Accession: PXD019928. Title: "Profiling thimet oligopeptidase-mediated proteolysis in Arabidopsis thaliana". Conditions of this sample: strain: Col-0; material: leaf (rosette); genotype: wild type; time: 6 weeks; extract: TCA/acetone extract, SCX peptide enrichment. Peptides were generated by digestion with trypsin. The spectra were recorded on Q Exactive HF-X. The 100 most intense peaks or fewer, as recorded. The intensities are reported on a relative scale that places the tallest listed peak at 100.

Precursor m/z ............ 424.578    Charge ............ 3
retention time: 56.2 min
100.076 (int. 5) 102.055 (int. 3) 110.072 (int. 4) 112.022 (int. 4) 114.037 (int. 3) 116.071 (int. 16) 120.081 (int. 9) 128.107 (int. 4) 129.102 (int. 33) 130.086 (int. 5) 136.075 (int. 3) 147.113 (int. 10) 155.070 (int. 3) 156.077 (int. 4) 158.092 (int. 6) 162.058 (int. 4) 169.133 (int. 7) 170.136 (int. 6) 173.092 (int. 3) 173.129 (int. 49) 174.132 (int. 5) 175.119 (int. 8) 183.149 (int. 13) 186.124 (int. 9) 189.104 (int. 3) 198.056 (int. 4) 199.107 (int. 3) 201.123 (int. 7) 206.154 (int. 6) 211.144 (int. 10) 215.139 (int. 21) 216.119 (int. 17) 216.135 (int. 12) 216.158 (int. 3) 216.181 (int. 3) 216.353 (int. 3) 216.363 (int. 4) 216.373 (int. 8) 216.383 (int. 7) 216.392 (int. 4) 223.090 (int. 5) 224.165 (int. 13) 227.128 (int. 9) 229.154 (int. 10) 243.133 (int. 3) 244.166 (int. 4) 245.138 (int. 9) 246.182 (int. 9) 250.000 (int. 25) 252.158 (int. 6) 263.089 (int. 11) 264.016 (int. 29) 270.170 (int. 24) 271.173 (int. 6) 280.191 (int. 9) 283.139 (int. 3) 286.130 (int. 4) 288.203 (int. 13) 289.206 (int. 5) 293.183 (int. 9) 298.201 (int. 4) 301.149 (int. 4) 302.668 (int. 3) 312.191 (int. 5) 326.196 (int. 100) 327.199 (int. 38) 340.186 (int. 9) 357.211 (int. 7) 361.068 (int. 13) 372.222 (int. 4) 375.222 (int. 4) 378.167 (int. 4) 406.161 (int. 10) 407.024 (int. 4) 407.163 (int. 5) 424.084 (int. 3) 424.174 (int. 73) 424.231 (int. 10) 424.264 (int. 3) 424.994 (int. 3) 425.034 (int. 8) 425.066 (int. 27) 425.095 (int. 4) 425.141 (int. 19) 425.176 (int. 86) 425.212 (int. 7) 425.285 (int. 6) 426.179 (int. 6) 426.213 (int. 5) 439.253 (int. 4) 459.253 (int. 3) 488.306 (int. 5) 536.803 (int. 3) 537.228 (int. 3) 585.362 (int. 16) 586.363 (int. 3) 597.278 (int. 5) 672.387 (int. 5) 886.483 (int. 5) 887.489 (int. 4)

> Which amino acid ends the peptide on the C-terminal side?
Lysine [K].

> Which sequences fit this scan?
SIGKN(+0.98)VSPIEVK (98%)

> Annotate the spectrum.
{"102.055": "imm E", "129.102": "y1-H2O", "130.086": "y1-NH3", "147.113": "y1", "173.129": "a2", "174.132": "a2+i", "201.123": "b2", "229.154": "y2-NH3", "246.182": "y2", "293.183": "y5^2", "357.211": "y3-H2O", "375.222": "y3", "488.306": "y4", "585.362": "y5", "586.363": "y5+i", "672.387": "y6", "886.483": "y8", "887.489": "y8+i"}